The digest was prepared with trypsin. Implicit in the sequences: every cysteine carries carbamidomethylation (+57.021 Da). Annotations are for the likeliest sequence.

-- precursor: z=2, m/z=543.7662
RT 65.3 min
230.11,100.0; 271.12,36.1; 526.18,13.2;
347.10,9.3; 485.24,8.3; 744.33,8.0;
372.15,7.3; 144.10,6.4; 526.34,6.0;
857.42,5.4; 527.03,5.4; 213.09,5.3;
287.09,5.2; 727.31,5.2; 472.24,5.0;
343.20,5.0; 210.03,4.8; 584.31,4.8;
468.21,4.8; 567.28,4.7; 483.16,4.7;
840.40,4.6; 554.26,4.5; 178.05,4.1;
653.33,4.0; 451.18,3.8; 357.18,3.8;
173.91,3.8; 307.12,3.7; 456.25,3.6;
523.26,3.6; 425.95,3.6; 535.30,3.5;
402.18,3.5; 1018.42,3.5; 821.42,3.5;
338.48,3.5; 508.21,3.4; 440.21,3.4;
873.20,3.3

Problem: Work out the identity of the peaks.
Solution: 230.11 y2, 343.20 y3, 372.15 b3, 485.24 b4, 584.31 b5, 744.33 b6, 857.42 b7, 213.09 y2-17, 468.21 b4-17, 567.28 b5-17, 727.31 b6-17, 840.40 b7-17, 357.18 internal-NEL, 456.25 internal-NELV

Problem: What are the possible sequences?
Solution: QNELVCLPN [0.99]

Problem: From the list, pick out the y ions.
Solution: y2 and y3.

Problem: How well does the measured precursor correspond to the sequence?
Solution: theoretical_mz=543.7660; error=+0.3 ppm.

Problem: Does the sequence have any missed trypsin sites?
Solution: None.